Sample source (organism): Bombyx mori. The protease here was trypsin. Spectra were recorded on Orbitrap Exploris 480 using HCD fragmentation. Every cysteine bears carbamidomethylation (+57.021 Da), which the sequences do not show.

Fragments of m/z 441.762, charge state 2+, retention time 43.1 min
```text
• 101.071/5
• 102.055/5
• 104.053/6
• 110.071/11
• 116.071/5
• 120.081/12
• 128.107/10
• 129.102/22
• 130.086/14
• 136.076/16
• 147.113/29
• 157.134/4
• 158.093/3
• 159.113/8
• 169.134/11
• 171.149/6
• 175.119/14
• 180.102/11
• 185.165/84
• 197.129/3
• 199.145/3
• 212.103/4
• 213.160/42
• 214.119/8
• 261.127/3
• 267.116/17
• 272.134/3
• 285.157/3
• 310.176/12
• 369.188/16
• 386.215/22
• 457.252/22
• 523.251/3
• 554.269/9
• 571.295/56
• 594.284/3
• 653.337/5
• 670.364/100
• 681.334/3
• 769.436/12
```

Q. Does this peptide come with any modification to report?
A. No reportable modification.

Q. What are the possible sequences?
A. LVVNAPNR (0.99)

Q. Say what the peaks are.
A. {"y1": 175.119, "y3": 386.215, "y4": 457.252, "y5": 571.295, "y6": 670.364, "y7": 769.436, "b2": 213.160, "y1-NH3": 158.093, "y2-NH3": 272.134, "y3-NH3": 369.188, "y5-NH3": 554.269, "y6-NH3": 653.337, "a2": 185.165, "int VV-CO": 171.149, "int VV": 199.145, "int PN": 212.103, "int VN": 214.119, "int VNA": 285.157}

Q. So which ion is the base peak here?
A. m/z 670.364 corresponds to y6, i.e. the last 6 residues (VNAPNR), charge 1+.